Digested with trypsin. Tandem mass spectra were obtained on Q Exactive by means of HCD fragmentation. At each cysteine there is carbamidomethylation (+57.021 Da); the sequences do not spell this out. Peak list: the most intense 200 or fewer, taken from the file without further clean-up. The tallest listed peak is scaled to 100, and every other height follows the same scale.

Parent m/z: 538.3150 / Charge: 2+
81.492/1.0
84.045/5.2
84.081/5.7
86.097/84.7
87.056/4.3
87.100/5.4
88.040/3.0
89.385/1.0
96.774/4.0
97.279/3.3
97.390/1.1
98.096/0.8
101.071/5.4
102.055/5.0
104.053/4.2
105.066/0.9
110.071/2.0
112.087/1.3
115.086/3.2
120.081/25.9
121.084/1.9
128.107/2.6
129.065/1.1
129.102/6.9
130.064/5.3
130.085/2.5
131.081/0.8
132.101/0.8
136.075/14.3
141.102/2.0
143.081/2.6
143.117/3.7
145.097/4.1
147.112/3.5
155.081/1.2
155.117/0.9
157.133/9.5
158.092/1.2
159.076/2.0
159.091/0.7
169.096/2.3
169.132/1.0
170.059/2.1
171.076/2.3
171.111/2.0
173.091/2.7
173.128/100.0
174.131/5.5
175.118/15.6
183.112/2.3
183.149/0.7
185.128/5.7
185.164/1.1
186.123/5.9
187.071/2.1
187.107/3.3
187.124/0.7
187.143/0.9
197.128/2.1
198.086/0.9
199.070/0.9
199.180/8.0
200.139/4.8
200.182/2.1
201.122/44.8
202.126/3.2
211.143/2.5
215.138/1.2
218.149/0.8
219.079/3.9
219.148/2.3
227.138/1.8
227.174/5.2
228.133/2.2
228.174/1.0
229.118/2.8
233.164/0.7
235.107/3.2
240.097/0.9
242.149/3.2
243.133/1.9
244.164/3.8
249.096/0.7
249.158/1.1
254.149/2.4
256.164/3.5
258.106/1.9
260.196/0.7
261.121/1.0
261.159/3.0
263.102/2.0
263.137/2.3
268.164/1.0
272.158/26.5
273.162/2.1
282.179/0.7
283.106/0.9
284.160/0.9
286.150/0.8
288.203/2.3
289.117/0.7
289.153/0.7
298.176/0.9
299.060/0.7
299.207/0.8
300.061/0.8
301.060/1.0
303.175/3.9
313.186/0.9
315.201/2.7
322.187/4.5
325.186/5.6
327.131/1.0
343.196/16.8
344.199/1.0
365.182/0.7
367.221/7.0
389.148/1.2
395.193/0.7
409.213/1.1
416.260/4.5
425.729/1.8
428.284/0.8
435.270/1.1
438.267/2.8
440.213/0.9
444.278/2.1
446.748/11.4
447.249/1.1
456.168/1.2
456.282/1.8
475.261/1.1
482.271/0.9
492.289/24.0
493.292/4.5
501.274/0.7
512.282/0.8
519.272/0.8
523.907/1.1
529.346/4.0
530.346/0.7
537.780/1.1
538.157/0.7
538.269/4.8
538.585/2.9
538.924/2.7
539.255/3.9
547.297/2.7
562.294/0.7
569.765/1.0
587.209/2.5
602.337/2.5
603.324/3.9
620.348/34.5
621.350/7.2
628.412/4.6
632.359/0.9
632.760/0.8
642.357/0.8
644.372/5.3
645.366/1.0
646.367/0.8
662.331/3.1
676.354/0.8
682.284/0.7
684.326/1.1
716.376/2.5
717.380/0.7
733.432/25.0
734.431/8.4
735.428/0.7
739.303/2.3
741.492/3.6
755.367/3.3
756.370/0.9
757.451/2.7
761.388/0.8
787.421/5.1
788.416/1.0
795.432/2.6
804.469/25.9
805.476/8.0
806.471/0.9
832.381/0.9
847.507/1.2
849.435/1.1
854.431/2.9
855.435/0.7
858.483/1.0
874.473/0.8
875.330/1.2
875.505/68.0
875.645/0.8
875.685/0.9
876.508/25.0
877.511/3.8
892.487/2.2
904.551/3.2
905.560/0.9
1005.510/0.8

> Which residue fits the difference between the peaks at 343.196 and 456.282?
Measured gap 113.086 versus residue mass 113.084: a match to leucine or isoleucine (L/I).

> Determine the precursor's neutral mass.
Neutral mass: 1074.615 Da; formula: (m/z − 1.00728) × 2.

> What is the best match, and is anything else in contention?
SIAAIQGLFR 0.99

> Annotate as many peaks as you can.
y1 at 175.118, y2 at 322.187, y3 at 435.270, y4 at 492.289, y5 at 620.348, y6 at 733.432, y6(2+) at 367.221, y7 at 804.469, y8 at 875.505, b2 at 201.122, b3 at 272.158, b4 at 343.196, b5 at 456.282, y1-NH3 at 158.092, y4-NH3 at 475.261, y5-NH3 at 603.324, y8-NH3 at 858.483, b2-H2O at 183.112, b3-H2O at 254.149, b4-H2O at 325.186, b5-H2O at 438.267, a2 at 173.128, a3 at 244.164, a4 at 315.201, a5 at 428.284, int AA-CO at 115.086, int AA at 143.081, int GL-CO at 143.117, int IA-CO at 157.133, int GL at 171.111, int IA at 185.128, int LF-CO at 233.164, int IQ at 242.149, int IAA at 256.164, int LF at 261.159, int AIQ at 313.186, imm(Q-NH3) at 84.045, imm(L/I) at 86.097, imm(Q) at 101.071, imm(R-NH3) at 112.087, imm(F) at 120.081, imm(L/I)+i at 87.100, imm(F)+i at 121.084, a2+i at 174.131, b2+i at 202.126, b3+i at 273.162, b4+i at 344.199, y4+i at 493.292, y5+i at 621.350, y6+i at 734.431, y6+2i at 735.428, y7+i at 805.476, y8+i at 876.508, y8+2i at 877.511

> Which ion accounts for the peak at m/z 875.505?
Assignment for m/z 875.505: y8, i.e. the last 8 residues (AAIQGLFR), charge 1+.

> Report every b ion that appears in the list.
b2, b3, b4 and b5.

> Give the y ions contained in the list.
y1, y2, y3, y4, y5, y6, y7 and y8.

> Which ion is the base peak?
At m/z 173.128: a2, corresponding to the first 2 residues (SI), charge 1+, minus CO.